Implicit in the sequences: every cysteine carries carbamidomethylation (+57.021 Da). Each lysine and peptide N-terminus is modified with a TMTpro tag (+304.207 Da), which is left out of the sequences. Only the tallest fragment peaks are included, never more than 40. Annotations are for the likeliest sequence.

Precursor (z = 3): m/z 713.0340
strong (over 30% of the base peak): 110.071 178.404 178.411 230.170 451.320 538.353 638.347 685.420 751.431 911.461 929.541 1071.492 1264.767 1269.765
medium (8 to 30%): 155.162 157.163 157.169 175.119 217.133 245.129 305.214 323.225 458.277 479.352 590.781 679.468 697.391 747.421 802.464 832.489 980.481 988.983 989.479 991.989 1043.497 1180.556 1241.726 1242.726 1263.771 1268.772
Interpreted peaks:
- 451.320: y1
- 538.353: y2
- 685.420: y3
- 832.489: y4
- 929.541: y5
- 638.347: b3
- 751.431: b4
- 911.461: b5
- 1071.492: b6
- 1043.497: a6
- 110.071: H immonium
- 305.214: intact tag
First choice: FEGLCCHPFFSK
ID confidence: 99%
Mods: only the fixed ones | Molecular formula: C86[13C]14H147N19[15N]4O24S2 | Monoisotopic mass: 2136.0782 Da | Cleavages seen: 9 of 11 | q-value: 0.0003 | Protein's organism: Homo sapiens

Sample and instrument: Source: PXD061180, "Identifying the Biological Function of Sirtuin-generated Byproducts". The sample material stems from Homo sapiens. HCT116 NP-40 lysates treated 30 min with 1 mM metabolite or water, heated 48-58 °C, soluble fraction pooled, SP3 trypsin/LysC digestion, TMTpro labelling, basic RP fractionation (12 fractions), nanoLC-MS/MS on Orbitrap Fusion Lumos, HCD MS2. The sample: strain: HCT116; material: cell lysate; extract: soluble fraction after 48-58 °C heat gradient; multiplexed treatments: water control, O-acetyl-ADP-ribose, ADP-ribose, nicotinamide, NAD, AMP (1 mM each). enzyme=trypsin. Instrument: Orbitrap Fusion Lumos; fragmentation: HCD.